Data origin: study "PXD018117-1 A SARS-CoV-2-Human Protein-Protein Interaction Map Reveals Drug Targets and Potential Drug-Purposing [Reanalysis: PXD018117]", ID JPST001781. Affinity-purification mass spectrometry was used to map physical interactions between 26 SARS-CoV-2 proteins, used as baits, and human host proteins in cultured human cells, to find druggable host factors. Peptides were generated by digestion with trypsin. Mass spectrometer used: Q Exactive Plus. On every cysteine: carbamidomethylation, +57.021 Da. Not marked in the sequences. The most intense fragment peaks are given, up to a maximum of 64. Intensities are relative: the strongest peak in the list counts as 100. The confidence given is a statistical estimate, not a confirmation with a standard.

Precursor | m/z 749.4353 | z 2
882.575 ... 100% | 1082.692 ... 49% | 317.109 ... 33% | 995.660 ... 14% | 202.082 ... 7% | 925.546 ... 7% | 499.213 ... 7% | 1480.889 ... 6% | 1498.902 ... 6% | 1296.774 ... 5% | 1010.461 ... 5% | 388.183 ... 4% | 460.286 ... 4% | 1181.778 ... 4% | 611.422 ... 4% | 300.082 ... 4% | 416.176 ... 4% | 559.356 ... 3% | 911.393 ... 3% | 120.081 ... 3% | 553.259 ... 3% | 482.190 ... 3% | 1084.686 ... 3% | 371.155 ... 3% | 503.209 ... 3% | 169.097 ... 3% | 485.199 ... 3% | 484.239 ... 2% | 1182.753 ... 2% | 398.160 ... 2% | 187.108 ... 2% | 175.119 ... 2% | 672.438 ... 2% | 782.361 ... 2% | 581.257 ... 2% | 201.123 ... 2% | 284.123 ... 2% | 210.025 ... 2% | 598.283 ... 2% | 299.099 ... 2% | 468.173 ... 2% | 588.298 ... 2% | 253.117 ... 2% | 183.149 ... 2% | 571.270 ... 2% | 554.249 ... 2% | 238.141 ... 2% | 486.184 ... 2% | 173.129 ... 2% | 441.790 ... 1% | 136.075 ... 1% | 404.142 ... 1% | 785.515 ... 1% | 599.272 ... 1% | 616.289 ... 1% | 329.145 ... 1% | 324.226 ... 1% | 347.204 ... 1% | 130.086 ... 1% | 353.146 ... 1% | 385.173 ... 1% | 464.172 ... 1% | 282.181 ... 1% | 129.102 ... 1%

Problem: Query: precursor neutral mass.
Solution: The value is 1496.856 Da, the product of (m/z − 1.00728) and 2.

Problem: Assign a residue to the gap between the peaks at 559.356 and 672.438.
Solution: The gap amounts to 113.082; the matching residue is leucine or isoleucine (L/I) at residue mass 113.084.

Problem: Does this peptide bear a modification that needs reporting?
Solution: No, none to report.

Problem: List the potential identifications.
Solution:
* SNDVSLPILVLTAR (prob. 99%)

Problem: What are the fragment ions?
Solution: 882.575 [y8+], 1082.692 [y10+], 317.109 [b3+], 995.660 [y9+], 202.082 [b2+], 388.183 [a4+], 460.286 [y4+], 300.082 [b3-NH3+], 416.176 [b4+], 559.356 [y5+], 503.209 [b5+], 169.097 [internal-VS-H2O], 485.199 [b5-H2O+], 187.108 [internal-VS], 175.119 [y1+], 672.438 [y6+], 201.123 [internal-SL], 598.283 [b6-H2O+], 299.099 [b3-H2O+], 588.298 [a6+], 486.184 [b5-NH3+], 173.129 [internal-SL-CO], 441.790 [y8++], 785.515 [y7+], 599.272 [b6-NH3+], 616.289 [b6+], 329.145 [internal-NDV], 324.226 [internal-LPI], 347.204 [y3+]

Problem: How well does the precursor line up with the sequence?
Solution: Calculated m/z: 749.4354; error: -0.1 ppm.